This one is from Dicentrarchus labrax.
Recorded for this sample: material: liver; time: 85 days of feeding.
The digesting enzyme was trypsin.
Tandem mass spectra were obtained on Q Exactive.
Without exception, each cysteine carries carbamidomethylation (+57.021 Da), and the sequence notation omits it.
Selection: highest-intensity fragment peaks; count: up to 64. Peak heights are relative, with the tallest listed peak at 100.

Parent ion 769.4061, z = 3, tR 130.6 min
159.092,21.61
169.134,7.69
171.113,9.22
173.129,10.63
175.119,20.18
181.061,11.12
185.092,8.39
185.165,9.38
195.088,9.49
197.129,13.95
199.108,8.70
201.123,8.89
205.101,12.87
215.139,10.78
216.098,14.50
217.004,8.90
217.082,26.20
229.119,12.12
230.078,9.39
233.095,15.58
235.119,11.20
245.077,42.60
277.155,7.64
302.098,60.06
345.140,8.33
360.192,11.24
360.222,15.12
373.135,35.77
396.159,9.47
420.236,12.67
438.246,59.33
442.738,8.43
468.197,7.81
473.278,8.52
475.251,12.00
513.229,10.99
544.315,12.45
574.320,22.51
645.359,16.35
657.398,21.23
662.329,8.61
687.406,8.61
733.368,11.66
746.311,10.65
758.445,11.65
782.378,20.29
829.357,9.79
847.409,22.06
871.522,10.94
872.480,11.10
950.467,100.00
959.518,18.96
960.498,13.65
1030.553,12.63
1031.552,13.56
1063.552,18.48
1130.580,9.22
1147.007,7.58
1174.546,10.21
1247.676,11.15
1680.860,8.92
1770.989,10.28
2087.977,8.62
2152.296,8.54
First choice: DEGAITPVYLALLPAGATDPHGK [highly likely]
PTMs: none | Formula: C104H164N26O33 | Mass error: +0.5 ppm | From protein: carbonyl reductase (NADPH) (cbr1, A0A1L2DSA5)
Ions assigned:
mz,ion
217.08,a2
245.08,b2
302.10,b3
345.14,a4
360.19,internal-PVY
373.14,b4
420.24,y4-H2O
438.25,y4
473.28,internal-PVYL
513.23,internal-PAGATD
544.32,internal-PVYLA
657.40,internal-PVYLAL
782.38,y8
950.47,y10
1063.55,y11
1130.58,b11
1247.68,y13